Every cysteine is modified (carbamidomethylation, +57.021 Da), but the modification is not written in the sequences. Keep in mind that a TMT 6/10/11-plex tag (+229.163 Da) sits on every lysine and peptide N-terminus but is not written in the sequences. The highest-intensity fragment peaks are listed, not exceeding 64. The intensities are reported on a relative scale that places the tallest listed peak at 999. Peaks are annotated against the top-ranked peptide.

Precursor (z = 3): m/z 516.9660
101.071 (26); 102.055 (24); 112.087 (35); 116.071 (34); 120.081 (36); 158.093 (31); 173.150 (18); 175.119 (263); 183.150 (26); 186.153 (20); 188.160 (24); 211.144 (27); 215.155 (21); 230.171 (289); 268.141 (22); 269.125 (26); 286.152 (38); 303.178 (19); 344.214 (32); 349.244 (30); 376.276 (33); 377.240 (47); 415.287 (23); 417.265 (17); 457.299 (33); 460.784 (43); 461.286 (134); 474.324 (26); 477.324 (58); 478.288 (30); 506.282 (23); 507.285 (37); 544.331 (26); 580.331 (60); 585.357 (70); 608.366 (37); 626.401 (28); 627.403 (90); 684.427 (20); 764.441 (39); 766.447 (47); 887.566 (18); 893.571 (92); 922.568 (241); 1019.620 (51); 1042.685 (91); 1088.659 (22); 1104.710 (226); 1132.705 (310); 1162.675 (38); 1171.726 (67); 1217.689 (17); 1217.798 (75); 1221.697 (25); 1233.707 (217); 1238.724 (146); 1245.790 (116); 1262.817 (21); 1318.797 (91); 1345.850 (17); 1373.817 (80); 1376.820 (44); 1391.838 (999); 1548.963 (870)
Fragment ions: {"y1": 376.276, "y2": 477.324, "y3": 608.366, "b1": 344.214, "b2": 457.299, "b3": 585.357, "b4": 684.427, "immonium Q": 101.071, "immonium E": 102.055, "whole tag": 230.171}
Possible sequences:
- NIQVEQMTK (90%)
Error: +0.9 ppm; Backbone bonds with an ion: 7 of 8; Protein: F-BAR and double SH3 domains protein 2 (FCHSD2, O94868); Protein positions: 16-24; Precursor neutral mass: 1547.876 Da; Stretches of unproven order: E5-Q6

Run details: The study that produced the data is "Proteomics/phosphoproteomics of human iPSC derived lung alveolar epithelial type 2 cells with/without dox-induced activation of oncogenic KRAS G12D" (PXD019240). Organism(s): Homo sapiens. Sample details: strain: iPSC line with NKX2-1 GFP and SFTPC tdTomato reporters; material: iPSC-derived alveolar epithelial type 2 cells; genotype: doxycycline-inducible KRAS G12D in AAVS1; extract: whole proteome; tmt mix: doxycycline vs vehicle. Enzyme used for proteolysis: trypsin. Mass spectrometer: Q Exactive HF-X. The peak lists were processed by MaxQuant, which moves fragments of known charge to their 1+ m/z.